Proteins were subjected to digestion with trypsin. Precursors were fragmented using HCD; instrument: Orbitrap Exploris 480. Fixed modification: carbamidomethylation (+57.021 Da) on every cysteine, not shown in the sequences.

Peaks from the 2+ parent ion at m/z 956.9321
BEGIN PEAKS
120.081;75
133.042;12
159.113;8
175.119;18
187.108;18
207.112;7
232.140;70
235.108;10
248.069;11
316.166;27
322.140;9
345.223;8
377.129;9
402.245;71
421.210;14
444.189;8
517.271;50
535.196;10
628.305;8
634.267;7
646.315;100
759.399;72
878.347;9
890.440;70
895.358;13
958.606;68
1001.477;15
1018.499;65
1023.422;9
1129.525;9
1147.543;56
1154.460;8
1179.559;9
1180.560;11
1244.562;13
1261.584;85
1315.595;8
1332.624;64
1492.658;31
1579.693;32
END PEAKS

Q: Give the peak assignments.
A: y1 +R 175.119, y2 +G 232.140, y3 +I 345.223, y4 +G 402.245, y5 +D 517.271, y6 +E 646.315, y7 +I 759.399, y8 +M 890.440, y9 +Q 1018.499, y10 +E 1147.543, y11 +N 1261.584, y12 +A 1332.624, y13 +C 1492.658, y14 +S 1579.693, b2 +VS 187.108, b4 +FS 421.210, b8 895.358, b9 +Q 1023.422, b10 +M 1154.460, y6-18 628.305, y9-17 1001.477, y10-18 1129.525, y11-17 1244.562, y12-17 1315.595, b3-18 316.166, b6-18 634.267, a2 159.113, int SF-28 207.112, int SF 235.108, int SC 248.069, int SFS 322.140, immonium F 120.081, immonium C(cam) 133.042

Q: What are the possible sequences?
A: VSFSCANEQMIEDGIGR
Confidence: 0.99

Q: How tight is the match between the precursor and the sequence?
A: A theoretical m/z of 956.9300 puts the error at +2.2 ppm.